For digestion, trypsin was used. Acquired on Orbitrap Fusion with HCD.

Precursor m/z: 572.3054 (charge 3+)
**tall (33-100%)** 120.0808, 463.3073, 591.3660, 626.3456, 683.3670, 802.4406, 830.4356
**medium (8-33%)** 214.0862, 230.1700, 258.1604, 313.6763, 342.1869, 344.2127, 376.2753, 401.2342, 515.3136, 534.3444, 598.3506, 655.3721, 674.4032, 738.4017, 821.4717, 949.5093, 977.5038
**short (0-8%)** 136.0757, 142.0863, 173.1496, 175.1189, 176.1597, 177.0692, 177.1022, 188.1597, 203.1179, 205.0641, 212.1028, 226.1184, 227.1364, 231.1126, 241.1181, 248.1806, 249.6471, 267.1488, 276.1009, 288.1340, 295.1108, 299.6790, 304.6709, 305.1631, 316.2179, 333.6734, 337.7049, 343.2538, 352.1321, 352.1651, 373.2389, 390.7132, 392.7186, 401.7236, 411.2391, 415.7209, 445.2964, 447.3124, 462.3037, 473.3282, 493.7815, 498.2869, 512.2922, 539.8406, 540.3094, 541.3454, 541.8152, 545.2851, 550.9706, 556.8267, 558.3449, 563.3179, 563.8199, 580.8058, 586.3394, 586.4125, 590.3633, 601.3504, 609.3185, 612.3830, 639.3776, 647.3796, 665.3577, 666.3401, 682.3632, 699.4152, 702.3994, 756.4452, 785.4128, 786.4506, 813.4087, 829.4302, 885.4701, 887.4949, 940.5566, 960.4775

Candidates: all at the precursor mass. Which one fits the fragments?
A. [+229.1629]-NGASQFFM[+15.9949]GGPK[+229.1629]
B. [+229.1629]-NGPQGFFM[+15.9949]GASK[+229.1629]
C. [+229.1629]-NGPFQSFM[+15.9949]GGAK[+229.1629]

The peptide is [+229.1629]-NGPQGFFM[+15.9949]GASK[+229.1629] (B).

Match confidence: very strong
Ion assignments: 376.28 y1; 463.31 y2; 534.34 y3; 591.37 y4; 738.40 y5; 885.47 y6; 545.29 y8++; 609.32 y9++; 344.21 b1; 401.23 b2; 498.29 b3; 626.35 b4; 683.37 b5; 830.44 b6; 977.50 b7; 445.30 y2-H2O; 674.40 y5-CH4SO; 821.47 y6-CH4SO; 665.36 b5-H2O; 666.34 b5-NH3; 813.41 b6-NH3; 960.48 b7-NH3; 316.22 a1; 373.24 a2; 598.35 a4; 655.37 a5; 802.44 a6; 949.51 a7; 550.97 precursor-CH4SO+++; 177.07 int. M[+15.9949]G-CO; 205.06 int. M[+15.9949]G; 226.12 int. PQ; 276.10 int. M[+15.9949]GA; 295.11 int. FM[+15.9949]; 352.13 int. FM[+15.9949]G; 352.17 int. GFF; 120.08 imm. F; 230.17 intact tag